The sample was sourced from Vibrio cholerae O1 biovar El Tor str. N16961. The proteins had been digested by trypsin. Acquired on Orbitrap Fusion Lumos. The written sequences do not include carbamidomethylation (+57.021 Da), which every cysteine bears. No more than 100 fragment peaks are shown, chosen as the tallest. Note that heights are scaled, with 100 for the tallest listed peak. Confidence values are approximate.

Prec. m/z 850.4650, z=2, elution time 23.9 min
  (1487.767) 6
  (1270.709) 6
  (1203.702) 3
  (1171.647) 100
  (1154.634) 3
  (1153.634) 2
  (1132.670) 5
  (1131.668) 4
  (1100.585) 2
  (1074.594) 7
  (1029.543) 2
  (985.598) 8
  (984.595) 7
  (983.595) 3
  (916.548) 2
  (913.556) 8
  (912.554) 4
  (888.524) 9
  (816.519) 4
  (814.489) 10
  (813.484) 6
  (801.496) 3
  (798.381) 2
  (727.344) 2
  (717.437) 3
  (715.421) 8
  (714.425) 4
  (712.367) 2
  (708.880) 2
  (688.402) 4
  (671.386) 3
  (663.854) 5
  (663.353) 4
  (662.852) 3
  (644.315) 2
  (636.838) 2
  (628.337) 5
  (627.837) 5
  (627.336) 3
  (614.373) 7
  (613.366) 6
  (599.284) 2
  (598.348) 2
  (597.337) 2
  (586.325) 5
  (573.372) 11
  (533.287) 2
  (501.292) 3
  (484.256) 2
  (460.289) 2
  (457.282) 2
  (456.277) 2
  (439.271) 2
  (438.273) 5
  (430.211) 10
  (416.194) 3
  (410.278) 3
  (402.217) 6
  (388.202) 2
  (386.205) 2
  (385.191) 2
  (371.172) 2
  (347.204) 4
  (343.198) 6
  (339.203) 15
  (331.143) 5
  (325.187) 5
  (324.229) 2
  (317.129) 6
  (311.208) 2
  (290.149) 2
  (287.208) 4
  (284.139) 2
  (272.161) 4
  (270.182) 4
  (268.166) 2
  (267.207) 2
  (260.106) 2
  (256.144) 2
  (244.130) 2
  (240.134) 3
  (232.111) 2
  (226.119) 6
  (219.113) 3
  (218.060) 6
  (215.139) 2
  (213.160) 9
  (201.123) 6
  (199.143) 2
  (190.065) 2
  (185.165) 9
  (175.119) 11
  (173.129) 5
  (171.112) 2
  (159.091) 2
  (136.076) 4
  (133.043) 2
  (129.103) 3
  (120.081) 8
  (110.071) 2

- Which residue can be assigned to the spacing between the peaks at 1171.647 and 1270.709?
  They sit 99.062 apart, and that matches valine (V) (residue mass 99.068).

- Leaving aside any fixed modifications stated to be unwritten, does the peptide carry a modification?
  No, there is none to report.

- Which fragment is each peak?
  {"175.119": "y_1 +R", "347.204": "y_3 +AT", "460.289": "y_4 +I", "573.372": "y_5 +L", "688.402": "y_6 +D", "888.524": "y_8 +SI", "1074.594": "y_9 +W", "1171.647": "y_10 +P", "586.325": "y_10++", "1270.709": "y_11 +V", "1487.767": "y_13 +GC", "213.160": "b_2 +VL", "270.182": "b_3 +G", "430.211": "b_4 +C", "1153.634": "y_10-H2O", "185.165": "a_2", "402.217": "a_4", "171.112": "internal-LG", "173.129": "internal-SI-CO", "190.065": "internal-GC-CO", "201.123": "internal-SI", "218.060": "internal-GC", "232.111": "internal-CV-CO", "256.144": "internal-PW-CO", "260.106": "internal-CV", "284.139": "internal-PW", "317.129": "internal-GCV", "331.143": "internal-LGC", "371.172": "internal-PWS", "484.256": "internal-PWSI", "599.284": "internal-PWSID", "712.367": "internal-PWSIDL", "133.043": "C(cam) immonium", "159.091": "W immonium", "1154.634": "y_10-H2O M+1"}

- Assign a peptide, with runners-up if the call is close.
  VLGCVPWSIDLIATR (almost certain, 99%)

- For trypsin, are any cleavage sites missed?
  Missed sites: 0.

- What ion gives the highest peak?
  For m/z 1171.647, the assignment is y_10: the last 10 residues (PWSIDLIATR), charge 1+.